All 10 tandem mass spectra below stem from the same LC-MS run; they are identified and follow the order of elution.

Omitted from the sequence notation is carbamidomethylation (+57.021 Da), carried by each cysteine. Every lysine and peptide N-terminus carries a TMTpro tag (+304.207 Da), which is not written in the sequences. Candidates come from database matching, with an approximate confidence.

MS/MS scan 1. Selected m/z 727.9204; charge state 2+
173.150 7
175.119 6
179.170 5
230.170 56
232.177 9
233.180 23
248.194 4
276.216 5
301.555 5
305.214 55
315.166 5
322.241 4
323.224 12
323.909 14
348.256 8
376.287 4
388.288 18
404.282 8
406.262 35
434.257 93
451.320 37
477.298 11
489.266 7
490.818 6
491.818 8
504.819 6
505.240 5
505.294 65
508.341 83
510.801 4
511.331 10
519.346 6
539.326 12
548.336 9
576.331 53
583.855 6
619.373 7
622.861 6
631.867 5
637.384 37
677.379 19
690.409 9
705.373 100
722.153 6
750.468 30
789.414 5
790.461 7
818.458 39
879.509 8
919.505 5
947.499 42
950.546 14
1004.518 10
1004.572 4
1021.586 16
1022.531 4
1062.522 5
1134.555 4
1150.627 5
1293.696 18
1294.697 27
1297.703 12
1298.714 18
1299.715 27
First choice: EAAELEGK (prob. 99%)
Matched intensity: 65%
Marked peaks:
cleaved tag	305.214
a1	406.262
b1	434.257
y1	451.320
a2	477.298
b2	505.294
y2	508.341
a3	548.336
b3	576.331
y3-H2O	619.373
y3	637.384
a4	677.379
b4	705.373
y4	750.468
a5	790.461
b5	818.458
y5	879.509
a6	919.505
b6	947.499
y6	950.546
b7	1004.518
y7	1021.586

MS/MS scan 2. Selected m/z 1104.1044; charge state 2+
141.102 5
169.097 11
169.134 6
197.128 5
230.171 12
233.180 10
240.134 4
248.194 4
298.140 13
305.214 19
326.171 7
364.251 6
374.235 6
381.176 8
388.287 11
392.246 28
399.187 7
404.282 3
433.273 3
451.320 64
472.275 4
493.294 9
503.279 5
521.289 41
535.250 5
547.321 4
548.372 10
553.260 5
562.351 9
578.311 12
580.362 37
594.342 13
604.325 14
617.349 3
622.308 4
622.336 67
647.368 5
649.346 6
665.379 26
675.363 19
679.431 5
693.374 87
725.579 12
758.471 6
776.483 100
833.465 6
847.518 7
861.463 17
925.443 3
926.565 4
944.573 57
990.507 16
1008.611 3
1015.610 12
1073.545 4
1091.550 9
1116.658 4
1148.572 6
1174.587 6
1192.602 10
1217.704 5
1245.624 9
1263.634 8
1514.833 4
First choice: SETAPAETTAPAPVEK (prob. 99%)
Matched intensity: 85%
Marked peaks:
internal-AP-CO	141.102
internal-AP	169.097
internal-PV-CO	169.134
internal-PV	197.128
internal-APA	240.134
internal-PAE	298.140
cleaved tag	305.214
internal-PVE	326.171
a1	364.251
b1	392.246
internal-ETAP	399.187
y1	451.320
a2	493.294
b2-H2O	503.279
b2	521.289
y2-H2O	562.351
y2	580.362
a3	594.342
b3-H2O	604.325
b3	622.336
a4	665.379
b4-H2O	675.363
y3	679.431
b4	693.374
y4-H2O	758.471
y4	776.483
a6	833.465
y5	847.518
b6	861.463
y6-H2O	926.565
y6	944.573
b7	990.507
y7	1015.610
b8-H2O	1073.545
b8	1091.550
y8	1116.658
b9-H2O	1174.587
b9	1192.602
y9	1217.704
b10-H2O	1245.624
b10	1263.634
y12	1514.833

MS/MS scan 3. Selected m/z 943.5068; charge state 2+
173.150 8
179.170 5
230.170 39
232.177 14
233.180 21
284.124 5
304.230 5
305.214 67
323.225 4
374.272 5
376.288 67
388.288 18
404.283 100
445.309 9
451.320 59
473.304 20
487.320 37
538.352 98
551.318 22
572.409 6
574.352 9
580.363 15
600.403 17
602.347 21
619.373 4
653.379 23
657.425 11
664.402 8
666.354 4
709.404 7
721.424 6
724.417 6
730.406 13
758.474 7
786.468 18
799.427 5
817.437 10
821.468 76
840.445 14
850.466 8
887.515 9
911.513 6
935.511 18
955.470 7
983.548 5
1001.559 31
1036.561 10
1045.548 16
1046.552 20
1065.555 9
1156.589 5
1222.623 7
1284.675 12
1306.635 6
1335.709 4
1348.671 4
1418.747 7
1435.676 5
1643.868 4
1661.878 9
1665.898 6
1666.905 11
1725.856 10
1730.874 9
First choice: VM(+15.99)LGETNPADSK (prob. 90%)
Matched intensity: 66%
Marked peaks:
internal-PAD	284.124
cleaved tag	305.214
a1	376.288
b1	404.283
y1	451.320
b2-CH4SO	487.320
y2	538.352
b2	551.318
b3-CH4SO	600.403
y3	653.379
b4-CH4SO	657.425
b3	664.402
b4	721.424
y4	724.417
b5-CH4SO	786.468
y5	821.468
b5	850.466
b6-CH4SO	887.515
precursor-CH4SO^2	911.513
y6	935.511
b7-CH4SO	1001.559
y7	1036.561
b7	1065.555
y9	1222.623
b10-CH4SO	1284.675
y10	1335.709
b10	1348.671
y11-CH4SO	1418.747

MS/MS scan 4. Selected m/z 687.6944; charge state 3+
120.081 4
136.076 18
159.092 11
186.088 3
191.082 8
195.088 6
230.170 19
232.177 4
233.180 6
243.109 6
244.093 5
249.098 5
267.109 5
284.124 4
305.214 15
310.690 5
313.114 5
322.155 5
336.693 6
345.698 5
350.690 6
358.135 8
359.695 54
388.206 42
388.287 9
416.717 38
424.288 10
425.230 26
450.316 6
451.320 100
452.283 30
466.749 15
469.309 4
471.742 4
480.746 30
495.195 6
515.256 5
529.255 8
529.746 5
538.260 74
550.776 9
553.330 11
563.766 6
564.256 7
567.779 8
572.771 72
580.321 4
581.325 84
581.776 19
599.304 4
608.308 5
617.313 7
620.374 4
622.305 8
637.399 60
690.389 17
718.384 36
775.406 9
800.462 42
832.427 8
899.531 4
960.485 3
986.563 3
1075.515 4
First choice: FEHGGQDSVYWK (prob. 99%)
Matched intensity: 83%
Marked peaks:
imm(F)	120.081
imm(Y)	136.076
imm(W)	159.092
internal-GQ	186.088
internal-HG	195.088
internal-GGQ	243.109
internal-QD	244.093
internal-EH-H2O	249.098
internal-EH	267.109
cleaved tag	305.214
y2-NH3^2	310.690
b3-H2O^2	350.690
internal-GGQD	358.135
b3^2	359.695
b4^2	388.206
b5^2	416.717
a1	424.288
y1	451.320
b1	452.283
b6-H2O^2	471.742
b6^2	480.746
b7-H2O^2	529.255
b7-NH3^2	529.746
b7^2	538.260
a2	553.330
b8-H2O^2	572.771
b2	581.325
b8^2	581.776
y2-NH3	620.374
b9-H2O^2	622.305
y2	637.399
a3	690.389
b3	718.384
b4	775.406
y3	800.462
b5	832.427
y4	899.531
b6	960.485
y5	986.563
b7	1075.515

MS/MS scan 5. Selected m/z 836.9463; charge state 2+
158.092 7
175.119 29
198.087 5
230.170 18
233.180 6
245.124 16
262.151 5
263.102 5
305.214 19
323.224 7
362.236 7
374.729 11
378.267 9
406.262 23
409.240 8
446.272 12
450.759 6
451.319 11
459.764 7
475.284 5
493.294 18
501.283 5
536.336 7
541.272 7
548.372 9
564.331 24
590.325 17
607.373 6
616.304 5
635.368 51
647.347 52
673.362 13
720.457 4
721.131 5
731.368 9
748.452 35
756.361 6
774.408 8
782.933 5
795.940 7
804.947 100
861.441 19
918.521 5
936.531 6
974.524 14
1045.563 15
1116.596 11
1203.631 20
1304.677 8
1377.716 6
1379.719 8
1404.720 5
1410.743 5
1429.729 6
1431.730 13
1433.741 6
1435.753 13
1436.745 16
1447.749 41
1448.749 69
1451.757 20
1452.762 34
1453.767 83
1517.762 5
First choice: TSAALSTM(+15.99)GSAISR (prob. 99%)
Matched intensity: 48%
Marked peaks:
y1-NH3	158.092
y1	175.119
y2-NH3	245.124
y2	262.151
cleaved tag	305.214
a1	378.267
b1	406.262
y4	446.272
b2-H2O	475.284
b2	493.294
a3	536.336
b3	564.331
y6	590.325
a4	607.373
b4	635.368
y7-CH4SO	673.362
a5	720.457
b5	748.452
y8-CH4SO	774.408
precursor-CH4SO^2	804.947
y9-CH4SO	861.441
b7-H2O	918.521
b7	936.531
y10-CH4SO	974.524
y11-CH4SO	1045.563
y12-CH4SO	1116.596
y13-CH4SO	1203.631

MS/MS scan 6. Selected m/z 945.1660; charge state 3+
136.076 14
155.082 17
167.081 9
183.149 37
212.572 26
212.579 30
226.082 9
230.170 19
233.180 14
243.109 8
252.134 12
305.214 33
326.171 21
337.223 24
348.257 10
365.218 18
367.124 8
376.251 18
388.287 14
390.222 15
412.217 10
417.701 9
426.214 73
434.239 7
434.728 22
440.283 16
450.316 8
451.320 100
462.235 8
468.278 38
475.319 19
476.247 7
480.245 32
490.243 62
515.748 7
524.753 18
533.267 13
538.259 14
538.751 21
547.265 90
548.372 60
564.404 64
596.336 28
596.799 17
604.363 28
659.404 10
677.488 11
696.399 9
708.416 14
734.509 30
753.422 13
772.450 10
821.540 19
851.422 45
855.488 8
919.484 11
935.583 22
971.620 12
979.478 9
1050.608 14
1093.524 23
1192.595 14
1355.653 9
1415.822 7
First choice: YQM(+15.99)GDQNVYPGPIDNSGLLK (prob. 90%)
Matched intensity: 40%
Marked peaks:
imm(Y)	136.076
internal-PGP	252.134
cleaved tag	305.214
internal-PID	326.171
internal-PGPI	365.218
a1	440.283
y1	451.320
b1	468.278
internal-PGPID	480.245
y2	564.404
b2	596.336
y3	677.488
y4	734.509
y5	821.540
b5-CH4SO	851.422
y6	935.583
b6-CH4SO	979.478
y7	1050.608
b7-CH4SO	1093.524
b8-CH4SO	1192.595
b9-CH4SO	1355.653

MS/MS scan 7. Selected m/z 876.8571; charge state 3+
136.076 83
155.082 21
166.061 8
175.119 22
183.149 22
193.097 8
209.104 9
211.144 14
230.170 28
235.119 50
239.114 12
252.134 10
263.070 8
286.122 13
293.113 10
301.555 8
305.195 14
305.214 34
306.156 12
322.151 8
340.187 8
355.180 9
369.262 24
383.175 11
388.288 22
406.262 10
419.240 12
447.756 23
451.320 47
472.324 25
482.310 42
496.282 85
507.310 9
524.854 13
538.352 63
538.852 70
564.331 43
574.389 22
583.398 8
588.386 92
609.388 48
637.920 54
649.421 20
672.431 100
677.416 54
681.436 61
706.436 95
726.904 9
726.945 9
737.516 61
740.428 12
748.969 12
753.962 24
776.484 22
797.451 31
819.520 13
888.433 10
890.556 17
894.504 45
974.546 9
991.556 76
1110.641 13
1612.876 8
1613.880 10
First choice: KPELVVSYLPPGMASK (prob. 99%)
Matched intensity: 64%
Marked peaks:
imm(Y)	136.076
internal-PG	155.082
internal-LP-CO	183.149
internal-LP	211.144
internal-PPG	252.134
internal-PGM	286.122
y3^2	305.195
cleaved tag	305.214
internal-PEL	340.187
b1^2	369.262
internal-PPGM	383.175
y6^2	447.756
y1	451.320
b3^2	482.310
y7^2	496.282
y2	538.352
b4^2	538.852
b5^2	588.386
y3	609.388
b6^2	637.920
b7-H2O^2	672.431
b7^2	681.436
b1	737.516
y4	740.428
b8-H2O^2	753.962
y5	797.451
y6	894.504
y7	991.556

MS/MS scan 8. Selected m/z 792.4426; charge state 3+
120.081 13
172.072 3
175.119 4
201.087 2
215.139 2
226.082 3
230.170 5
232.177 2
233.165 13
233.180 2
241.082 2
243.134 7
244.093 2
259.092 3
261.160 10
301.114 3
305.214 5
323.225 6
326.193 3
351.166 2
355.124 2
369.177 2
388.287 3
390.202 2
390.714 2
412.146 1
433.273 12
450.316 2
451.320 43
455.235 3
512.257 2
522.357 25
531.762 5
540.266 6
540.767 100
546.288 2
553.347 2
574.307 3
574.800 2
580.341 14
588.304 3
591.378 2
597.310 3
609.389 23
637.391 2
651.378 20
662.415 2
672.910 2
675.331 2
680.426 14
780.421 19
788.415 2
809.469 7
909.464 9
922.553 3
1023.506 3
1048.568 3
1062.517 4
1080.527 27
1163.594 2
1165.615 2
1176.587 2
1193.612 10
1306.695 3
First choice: QFAEENGLLFLEASAK (prob. 99%)
Matched intensity: 64%
Marked peaks:
imm(F)	120.081
internal-NG	172.072
internal-AE	201.087
internal-LE-CO	215.139
internal-EN-H2O	226.082
internal-LF-CO	233.165
internal-EE-H2O	241.082
internal-LE	243.134
internal-EN	244.093
internal-EE	259.092
internal-LF	261.160
internal-ENG	301.114
cleaved tag	305.214
internal-FLE	390.202
b1	433.273
y1	451.320
y2	522.357
b2	580.341
y3-H2O	591.378
y3	609.389
b3	651.378
y4-H2O	662.415
y4	680.426
b4	780.421
y5	809.469
b5	909.464
y6	922.553
b6	1023.506
b7-H2O	1062.517
b7	1080.527
a8	1165.615
b8-NH3	1176.587
b8	1193.612
b9	1306.695

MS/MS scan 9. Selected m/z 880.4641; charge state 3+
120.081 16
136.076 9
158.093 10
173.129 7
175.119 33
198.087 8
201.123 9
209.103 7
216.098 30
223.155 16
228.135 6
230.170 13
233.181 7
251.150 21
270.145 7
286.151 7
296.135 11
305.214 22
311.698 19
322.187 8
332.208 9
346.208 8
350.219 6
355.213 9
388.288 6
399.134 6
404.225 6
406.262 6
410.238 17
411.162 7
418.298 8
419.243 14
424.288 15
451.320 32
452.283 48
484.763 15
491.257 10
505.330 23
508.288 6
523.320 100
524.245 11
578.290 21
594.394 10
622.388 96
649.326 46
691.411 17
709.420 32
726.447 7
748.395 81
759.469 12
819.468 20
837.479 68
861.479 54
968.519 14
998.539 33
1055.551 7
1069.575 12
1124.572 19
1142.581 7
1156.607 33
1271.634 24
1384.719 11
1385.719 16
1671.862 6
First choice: FAVSQMSSLLDSAHLVASSTQR (prob. 99%)
Matched intensity: 80%
Marked peaks:
imm(F)	120.081
y1-NH3	158.093
internal-SL-CO	173.129
y1	175.119
internal-SQ-H2O	198.087
internal-SL	201.123
internal-AH	209.103
internal-SQ	216.098
internal-HL-CO	223.155
internal-HL	251.150
y2-NH3	286.151
internal-SAH	296.135
cleaved tag	305.214
internal-AHL	322.187
internal-HLV	350.219
y3	404.225
internal-DSAH	411.162
a1	424.288
b1	452.283
y4	491.257
b2	523.320
y5	578.290
a3	594.394
b3	622.388
y6	649.326
b4-H2O	691.411
b4	709.420
y7	748.395
b5-H2O	819.468
b5	837.479
y8	861.479
b6	968.519
y9	998.539
b7	1055.551
y10	1069.575
b8-H2O	1124.572
b8	1142.581
y11	1156.607
y12	1271.634
y13	1384.719
y13 iso1	1385.719
y16	1671.862

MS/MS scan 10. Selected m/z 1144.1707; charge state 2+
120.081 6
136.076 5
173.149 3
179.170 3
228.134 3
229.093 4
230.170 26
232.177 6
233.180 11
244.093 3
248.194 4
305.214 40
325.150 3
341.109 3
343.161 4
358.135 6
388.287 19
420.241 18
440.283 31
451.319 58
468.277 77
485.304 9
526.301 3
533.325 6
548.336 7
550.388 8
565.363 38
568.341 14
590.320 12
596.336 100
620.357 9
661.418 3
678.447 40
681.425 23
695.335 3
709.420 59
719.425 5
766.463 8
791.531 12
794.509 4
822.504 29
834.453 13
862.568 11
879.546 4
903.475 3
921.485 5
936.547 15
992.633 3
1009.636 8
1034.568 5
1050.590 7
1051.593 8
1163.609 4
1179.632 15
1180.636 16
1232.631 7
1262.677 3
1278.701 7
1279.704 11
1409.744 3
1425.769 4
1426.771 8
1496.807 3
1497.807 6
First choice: YQILNNEVFAILNK (prob. 99%)
Matched intensity: 75%
Marked peaks:
imm(F)	120.081
imm(Y)	136.076
internal-LN	228.134
internal-NN	229.093
internal-NE	244.093
cleaved tag	305.214
internal-NEV-H2O	325.150
internal-NEV	343.161
internal-NNE	358.135
a1	440.283
y1	451.319
b1	468.277
y2-NH3	548.336
y2	565.363
a2	568.341
b2	596.336
y3-NH3	661.418
y3	678.447
a3	681.425
b3	709.420
y4	791.531
a4	794.509
b4	822.504
y5	862.568
b5	936.547
y6	1009.636
b6	1050.590
b6 iso1	1051.593
b7	1179.632
b7 iso1	1180.636
b8	1278.701
b8 iso1	1279.704
b9	1425.769
b10	1496.807

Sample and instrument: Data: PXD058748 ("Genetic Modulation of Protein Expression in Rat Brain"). The sample material stems from Rattus norvegicus. Sample conditions: material: whole brain. Digestion protease: trypsin. MS2 spectra: HCD, acquired on Orbitrap Fusion.